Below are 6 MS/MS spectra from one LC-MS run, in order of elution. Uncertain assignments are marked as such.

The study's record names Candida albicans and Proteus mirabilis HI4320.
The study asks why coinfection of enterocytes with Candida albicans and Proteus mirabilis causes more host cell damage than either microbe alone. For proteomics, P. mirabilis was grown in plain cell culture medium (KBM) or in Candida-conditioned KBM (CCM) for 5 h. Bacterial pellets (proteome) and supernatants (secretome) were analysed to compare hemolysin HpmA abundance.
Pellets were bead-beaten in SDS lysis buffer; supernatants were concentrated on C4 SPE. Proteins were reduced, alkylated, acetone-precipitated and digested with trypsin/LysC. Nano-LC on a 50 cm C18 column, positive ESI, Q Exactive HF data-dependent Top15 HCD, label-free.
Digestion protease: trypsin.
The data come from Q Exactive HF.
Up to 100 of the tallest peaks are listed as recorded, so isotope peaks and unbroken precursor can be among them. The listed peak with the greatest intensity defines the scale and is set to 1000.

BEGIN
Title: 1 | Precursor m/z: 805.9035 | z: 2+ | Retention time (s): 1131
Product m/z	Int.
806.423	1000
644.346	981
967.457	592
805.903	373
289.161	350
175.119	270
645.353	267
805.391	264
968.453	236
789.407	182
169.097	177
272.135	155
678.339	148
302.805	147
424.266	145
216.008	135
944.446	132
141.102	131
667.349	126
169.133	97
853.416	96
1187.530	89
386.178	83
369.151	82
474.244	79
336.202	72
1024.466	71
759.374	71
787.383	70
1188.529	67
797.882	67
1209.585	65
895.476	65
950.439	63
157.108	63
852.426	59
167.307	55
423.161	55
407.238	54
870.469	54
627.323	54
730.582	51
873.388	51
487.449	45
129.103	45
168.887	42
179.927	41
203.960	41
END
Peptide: APVRNEANN[Deamidated]GLANNR
Assignment confidence: 99%
PTMs: deamidation on N9
From protein: Peptidyl-prolyl cis-trans isomerase (ppiB, B4F1M7)
Taxon: Proteus mirabilis
Order not shown by the fragments: A1-P2, V3-R4, N5-E6, A7-N8, A12-N13
Peak assignments: a2 (141.102), y1-18 (157.108), b2 (169.097), y1 (175.119), y2-17 (272.135), y2 (289.161), y3-17 (386.178), b4-17 (407.238), b4 (424.266), y4 (474.244), y6-17 (627.323), y6 (644.346), y6 13C (645.353), b6 (667.349), y7 (759.374), parent^2 (805.903), b8 (852.426), y9 (944.446), b9-17 (950.439), b9 (967.457), b9 13C (968.453), b10 (1024.466), y11 (1187.530), y11 13C (1188.529)

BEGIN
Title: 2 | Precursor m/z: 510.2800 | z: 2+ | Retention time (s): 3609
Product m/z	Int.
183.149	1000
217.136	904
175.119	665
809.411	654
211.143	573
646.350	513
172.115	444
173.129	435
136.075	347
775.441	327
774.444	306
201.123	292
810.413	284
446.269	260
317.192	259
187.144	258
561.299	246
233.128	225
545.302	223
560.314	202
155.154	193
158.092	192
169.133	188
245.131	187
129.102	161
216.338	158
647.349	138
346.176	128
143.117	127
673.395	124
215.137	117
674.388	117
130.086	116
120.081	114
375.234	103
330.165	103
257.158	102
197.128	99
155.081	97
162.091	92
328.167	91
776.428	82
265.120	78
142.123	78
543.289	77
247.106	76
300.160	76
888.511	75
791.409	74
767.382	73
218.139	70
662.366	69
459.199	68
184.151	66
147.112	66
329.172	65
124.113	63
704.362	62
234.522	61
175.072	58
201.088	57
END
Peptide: MLTIN[Deamidated]ATVR
Assignment confidence: 90%
PTMs: deamidation on N5
From protein: Large ribosomal subunit protein bL25 (rplY, B4ET93)
Taxon: Proteus mirabilis
Order not shown by the fragments: T7-V8
Peak assignments: y1-17 (158.092), y1 (175.119), a2 (217.136), a2 13C (218.139), b2 (245.131), y2-17 (257.158), b3-18 (328.167), int TIN[Deamidated] (330.165), b3 (346.176), y3 (375.234), y4 (446.269), y5-18 (543.289), y5 (561.299), y6 (674.388), y7 (775.441), y8 (888.511)

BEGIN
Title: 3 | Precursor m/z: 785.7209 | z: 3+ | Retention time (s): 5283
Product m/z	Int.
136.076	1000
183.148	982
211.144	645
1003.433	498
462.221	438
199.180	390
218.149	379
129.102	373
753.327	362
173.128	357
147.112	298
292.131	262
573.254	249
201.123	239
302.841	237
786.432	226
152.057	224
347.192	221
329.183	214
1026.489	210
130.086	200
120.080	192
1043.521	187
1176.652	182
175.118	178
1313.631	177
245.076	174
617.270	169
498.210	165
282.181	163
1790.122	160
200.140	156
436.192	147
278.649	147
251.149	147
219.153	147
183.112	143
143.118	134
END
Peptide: LIEYHSQTAPLVSYYQN[Deamidated]EAK
Assignment confidence: 90%
PTMs: deamidation on N17
From protein: Adenylate kinase (adk, B4F1Q2)
Taxon: Proteus mirabilis
Order not shown by the fragments: L1-A9, P10-V12, S13-Q16
Peak assignments: y1-18 (129.102), y1-17 (130.086), Y immonium (136.076), y1 (147.112), int PL-28 (183.148), a2 (199.180), y2-18 (200.140), y2-17 (201.123), int PL (211.144), y2 (218.149), y2 13C (219.153), int N[Deamidated]E (245.076), int APL (282.181), y3-18 (329.183), y3 (347.192), y4 (462.221), y5-17 (573.254), y8 (1003.433), b9-17 (1026.489), b9 (1043.521)

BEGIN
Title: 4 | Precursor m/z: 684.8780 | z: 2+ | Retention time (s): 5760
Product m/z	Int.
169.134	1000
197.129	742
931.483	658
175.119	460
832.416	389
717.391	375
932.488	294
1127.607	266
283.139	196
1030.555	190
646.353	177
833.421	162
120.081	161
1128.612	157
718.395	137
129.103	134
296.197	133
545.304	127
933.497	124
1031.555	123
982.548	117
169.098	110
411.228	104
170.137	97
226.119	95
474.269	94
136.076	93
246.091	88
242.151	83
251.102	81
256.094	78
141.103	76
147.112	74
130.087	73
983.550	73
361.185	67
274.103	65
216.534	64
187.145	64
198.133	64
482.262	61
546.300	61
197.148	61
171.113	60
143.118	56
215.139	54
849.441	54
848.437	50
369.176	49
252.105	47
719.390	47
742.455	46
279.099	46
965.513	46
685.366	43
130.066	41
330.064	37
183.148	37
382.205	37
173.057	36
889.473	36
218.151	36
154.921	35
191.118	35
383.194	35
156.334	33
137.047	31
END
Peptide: AGIPVVDATAIADR
Assignment confidence: 99%
PTMs: none
From protein: Conjugal transfer protein (pilX5, B1VJ48)
Taxon: Proteus mirabilis
Order not shown by the fragments: A1-I3, A12-D13
Peak assignments: y1 (175.119), b3 (242.151), int PVV (296.197), y3 (361.185), y4 (474.269), int PVVDA (482.262), y5 (545.304), y6 (646.353), y7 (717.391), y7 13C (718.395), y8 (832.416), y8 13C (833.421), y9 (931.483), y9 13C (932.488), y9 13C2 (933.497), y10 (1030.555), y10 13C (1031.555), y11 (1127.607), y11 13C (1128.612)

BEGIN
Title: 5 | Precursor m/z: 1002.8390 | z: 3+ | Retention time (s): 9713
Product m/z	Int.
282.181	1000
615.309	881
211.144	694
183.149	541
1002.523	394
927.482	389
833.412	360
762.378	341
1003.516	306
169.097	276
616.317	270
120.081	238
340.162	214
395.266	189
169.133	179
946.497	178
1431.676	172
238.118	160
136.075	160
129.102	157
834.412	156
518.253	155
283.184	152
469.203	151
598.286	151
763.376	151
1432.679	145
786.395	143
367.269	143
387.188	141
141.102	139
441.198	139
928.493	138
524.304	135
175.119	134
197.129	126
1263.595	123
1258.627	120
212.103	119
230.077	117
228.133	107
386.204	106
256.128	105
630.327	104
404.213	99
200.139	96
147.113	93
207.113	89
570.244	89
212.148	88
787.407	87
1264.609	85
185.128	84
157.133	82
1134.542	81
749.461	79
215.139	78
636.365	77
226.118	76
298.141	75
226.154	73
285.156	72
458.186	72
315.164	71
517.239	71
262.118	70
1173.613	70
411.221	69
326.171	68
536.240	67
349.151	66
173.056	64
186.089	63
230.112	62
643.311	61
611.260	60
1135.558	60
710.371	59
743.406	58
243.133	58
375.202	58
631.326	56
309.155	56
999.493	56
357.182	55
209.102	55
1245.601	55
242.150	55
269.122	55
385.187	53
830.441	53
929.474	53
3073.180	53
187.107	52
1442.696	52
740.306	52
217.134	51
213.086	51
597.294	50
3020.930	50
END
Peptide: [Delta:H(2)C(2)]-LAAIEGEWHTEPAPASFNLIAFPNQEK
Assignment confidence: 90%
PTMs: an acetaldehyde adduct on the N-terminus
From protein: Cytochrome D ubiquinol oxidase subunit I (cydA, B4ESR3)
Taxon: Proteus mirabilis
Order not shown by the fragments: L1-A2, G6-E7, W8-T10, P12-A13, P14-F17, N18-L19, Q25-E26
Peak assignments: F immonium (120.081), y1-18 (129.102), int PA-28 (141.102), y1 (147.113), int AI-28 (157.133), int PA (169.097), a2 (183.149), int AI (185.128), int NL-28 (200.139), b2 (211.144), int PN (212.103), b2 13C (212.148), int IE-28 (215.139), int NL (228.133), int PAS-18 (238.118), int IE (243.133), int PAS (256.128), int FN (262.118), b3 (282.181), b3 13C (283.184), int EPA (298.141), int PNQ (340.162), int SFN (349.151), a4 (367.269), int FNL (375.202), y3-18 (386.204), y3-17 (387.188), b4 (395.266), y3 (404.213), int PNQE (469.203), int PASFN (517.239), y4 (518.253), b5 (524.304), y5-18 (597.294), y5-17 (598.286), y5 (615.309), y5 13C (616.317), int PASFNL (630.327), int PASFNL 13C (631.326), b7 (710.371), y6 (762.378), y6 13C (763.376), y7 (833.412), y7 13C (834.412), y8-17 (929.474), y8 (946.497), b10 (1134.542), y10 (1173.613), b11-18 (1245.601), b11 (1263.595), b11 13C (1264.609), b13 (1431.676), b13 13C (1432.679)

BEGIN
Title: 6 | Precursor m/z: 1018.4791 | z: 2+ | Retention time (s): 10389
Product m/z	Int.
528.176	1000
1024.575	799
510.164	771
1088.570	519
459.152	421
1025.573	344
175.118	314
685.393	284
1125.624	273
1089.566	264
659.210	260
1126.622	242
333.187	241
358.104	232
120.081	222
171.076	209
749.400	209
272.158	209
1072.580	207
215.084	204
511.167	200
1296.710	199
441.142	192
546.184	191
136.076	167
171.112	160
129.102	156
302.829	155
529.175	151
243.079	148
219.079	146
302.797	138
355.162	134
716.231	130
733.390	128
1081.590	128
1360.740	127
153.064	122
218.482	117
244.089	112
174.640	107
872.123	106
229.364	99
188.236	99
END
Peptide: C[Pyro-carbamidomethyl]VDTSMGLTPLEGLVM[Oxidation]GTR
Assignment confidence: 40%
Peak assignments: int GL (171.112), y1 (175.118), a2 (215.084), int SM (219.079), b2 (243.079), int GLT (272.158), y3 (333.187), b3 (358.104), b4-18 (441.142), b4 (459.152), b5-18 (528.176), b5-18 13C (529.175), b5 (546.184), b6-18 (659.210), y7-64 (685.393), b7-18 (716.231), y7 (749.400), y10-64 (1024.575), y10-64 13C (1025.573), y10 (1088.570), y10 13C (1089.566), y11-64 (1125.624), y11-64 13C (1126.622)